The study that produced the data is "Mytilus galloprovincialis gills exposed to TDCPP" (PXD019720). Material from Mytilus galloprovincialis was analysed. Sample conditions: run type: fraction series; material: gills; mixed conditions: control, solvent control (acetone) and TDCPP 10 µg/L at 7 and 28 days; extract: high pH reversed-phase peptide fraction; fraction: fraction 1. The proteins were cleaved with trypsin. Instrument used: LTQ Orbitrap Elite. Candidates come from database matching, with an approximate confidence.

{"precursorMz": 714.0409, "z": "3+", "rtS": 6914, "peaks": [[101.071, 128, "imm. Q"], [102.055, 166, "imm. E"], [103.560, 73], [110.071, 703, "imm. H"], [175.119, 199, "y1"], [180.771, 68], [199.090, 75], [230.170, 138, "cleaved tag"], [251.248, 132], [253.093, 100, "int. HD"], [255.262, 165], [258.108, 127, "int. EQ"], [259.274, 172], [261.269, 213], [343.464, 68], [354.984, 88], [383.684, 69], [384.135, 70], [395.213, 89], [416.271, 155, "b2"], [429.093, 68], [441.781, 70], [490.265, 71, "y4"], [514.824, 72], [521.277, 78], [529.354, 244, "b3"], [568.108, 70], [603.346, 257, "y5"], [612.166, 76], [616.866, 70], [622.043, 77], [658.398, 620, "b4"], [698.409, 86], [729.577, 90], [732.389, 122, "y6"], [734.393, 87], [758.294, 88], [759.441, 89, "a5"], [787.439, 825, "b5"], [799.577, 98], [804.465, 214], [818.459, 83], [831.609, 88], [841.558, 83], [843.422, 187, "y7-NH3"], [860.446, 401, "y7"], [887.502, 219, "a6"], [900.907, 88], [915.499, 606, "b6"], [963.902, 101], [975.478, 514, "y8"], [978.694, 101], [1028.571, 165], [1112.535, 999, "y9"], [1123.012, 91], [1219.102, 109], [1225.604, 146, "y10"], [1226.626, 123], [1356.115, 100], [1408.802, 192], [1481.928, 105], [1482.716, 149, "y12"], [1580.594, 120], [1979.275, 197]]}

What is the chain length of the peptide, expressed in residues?
Length: 16 residues.

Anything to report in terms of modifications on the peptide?
Yes. What should be reported: a TMT 6/10/11-plex tag on the N-terminus.

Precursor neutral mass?
2139.101 Da, calculated as (m/z − 1.00728) × 3.

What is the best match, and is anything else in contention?
[TMT6plex]-SVLEEQIHDQEIEVSR
Assignment confidence: very strong

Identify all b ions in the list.
b2, b3, b4, b5 and b6.

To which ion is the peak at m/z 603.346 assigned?
The peak at m/z 603.346 is assigned to y5, which represents the last 5 residues (IEVSR), charge 1+.

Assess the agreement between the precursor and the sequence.
The error is -0.1 ppm relative to the theoretical m/z of 714.0410.

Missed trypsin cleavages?
The peptide contains none.